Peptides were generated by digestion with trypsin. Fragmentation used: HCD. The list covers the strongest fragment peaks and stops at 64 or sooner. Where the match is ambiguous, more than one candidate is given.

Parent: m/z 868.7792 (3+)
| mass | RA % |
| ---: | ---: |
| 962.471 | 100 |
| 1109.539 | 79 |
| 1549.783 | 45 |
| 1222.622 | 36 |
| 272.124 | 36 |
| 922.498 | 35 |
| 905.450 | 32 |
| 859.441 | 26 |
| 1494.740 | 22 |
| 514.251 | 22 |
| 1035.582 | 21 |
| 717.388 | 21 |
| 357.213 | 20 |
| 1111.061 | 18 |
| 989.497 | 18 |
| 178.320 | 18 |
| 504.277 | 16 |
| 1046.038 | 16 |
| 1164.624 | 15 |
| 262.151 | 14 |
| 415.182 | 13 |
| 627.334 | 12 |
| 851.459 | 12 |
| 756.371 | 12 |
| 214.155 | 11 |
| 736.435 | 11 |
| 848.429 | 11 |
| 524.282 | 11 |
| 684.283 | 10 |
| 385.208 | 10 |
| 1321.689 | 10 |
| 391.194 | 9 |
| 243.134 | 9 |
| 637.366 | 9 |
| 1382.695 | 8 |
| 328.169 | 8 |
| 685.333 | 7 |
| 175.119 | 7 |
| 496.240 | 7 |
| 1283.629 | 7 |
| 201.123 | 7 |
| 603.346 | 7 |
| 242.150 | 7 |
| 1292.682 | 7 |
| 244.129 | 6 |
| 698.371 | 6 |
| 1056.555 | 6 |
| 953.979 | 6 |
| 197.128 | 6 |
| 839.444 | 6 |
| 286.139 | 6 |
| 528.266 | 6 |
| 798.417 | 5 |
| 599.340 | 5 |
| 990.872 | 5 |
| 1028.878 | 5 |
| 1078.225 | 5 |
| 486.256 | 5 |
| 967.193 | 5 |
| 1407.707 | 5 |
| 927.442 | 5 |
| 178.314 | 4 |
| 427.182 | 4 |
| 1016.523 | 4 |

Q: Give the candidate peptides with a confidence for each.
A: VGDIEIANDKPMVLFGGMNVLESR (prob. 99%)

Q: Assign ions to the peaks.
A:
ion	m/z
y1	175.119
y2	262.151
y3	391.194
y4	504.277
y5	603.346
y6	717.388
y7	848.429
y8	905.450
y9	962.471
y10	1109.539
y11	1222.622
y12	1321.689
y14	1549.783
y15^2+	839.444
y17^2+	953.979
y18^2+	989.497
y19^2+	1046.038
b3	272.124
b4	385.208
b5	514.251
b6	627.334
b7	698.371
b9	927.442
b10^2+	528.266
b12	1283.629
b13	1382.695
b5-H2O	496.240
a3	244.129
a4	357.213
a5	486.256
a6	599.340
IE internal	243.134
GDI internal	286.139
PMV internal	328.169
GDIE internal	415.182

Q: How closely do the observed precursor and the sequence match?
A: Calc. m/z 868.7769, error +2.7 ppm.

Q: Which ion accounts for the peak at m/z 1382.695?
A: m/z 1382.695 corresponds to b13, i.e. the first 13 residues (VGDIEIANDKPMV), charge 1+.